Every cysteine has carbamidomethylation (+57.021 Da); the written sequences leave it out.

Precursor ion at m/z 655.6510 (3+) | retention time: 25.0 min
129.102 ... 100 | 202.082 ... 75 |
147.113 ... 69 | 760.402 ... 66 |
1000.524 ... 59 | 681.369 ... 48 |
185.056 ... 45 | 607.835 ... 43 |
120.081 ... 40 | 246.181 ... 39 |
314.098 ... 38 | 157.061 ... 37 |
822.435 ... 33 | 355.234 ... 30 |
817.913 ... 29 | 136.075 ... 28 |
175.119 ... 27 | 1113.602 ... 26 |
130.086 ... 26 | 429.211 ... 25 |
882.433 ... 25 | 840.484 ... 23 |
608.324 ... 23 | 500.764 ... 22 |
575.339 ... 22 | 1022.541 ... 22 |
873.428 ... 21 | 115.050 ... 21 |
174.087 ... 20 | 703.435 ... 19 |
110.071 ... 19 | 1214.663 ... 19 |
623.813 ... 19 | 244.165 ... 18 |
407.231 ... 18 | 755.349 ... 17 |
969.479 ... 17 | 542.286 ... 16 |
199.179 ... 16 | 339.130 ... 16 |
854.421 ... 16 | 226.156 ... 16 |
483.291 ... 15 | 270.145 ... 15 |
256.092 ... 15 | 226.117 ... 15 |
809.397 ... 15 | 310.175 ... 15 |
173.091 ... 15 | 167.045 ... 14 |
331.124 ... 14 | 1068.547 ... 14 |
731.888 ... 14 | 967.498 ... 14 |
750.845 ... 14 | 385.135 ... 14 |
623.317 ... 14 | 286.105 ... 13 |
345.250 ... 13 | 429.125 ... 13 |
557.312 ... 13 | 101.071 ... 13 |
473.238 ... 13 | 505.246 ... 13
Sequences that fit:
  SNEDGTFTICHKTEVVK (confidence 99%)
Modified residues: only the fixed ones
Calculated mass: 1963.9309 Da
Precursor error: +0.1 ppm
Precursor neutral mass: 1963.931 Da
Assigned peaks:
110.071: Imm-H
120.081: Imm-F
129.102: y1-H2O
130.086: y1-NH3
147.113: y1
174.087: a2
185.056: b2-NH3
202.082: b2
246.181: y2
314.098: b3-NH3
331.124: b3
345.250: y3
429.125: b4-NH3
500.764: y8^2
557.312: y9^2
575.339: y5
607.835: y10^2
681.369: y11^2
703.435: y6
731.888: y12^2
760.402: y13^2
809.397: y14-NH3^2
817.913: y14^2
840.484: y7
873.428: y15-H2O^2
882.433: y15^2
1000.524: y8
1113.602: y9
1214.663: y10

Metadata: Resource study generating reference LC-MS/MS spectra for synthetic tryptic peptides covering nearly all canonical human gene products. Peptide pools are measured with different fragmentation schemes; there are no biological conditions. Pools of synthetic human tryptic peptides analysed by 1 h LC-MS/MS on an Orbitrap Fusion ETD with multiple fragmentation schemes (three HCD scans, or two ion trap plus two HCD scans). Sample conditions: run type: standard. Note that fragmentation was by HCD. The sample consists of synthetic peptides.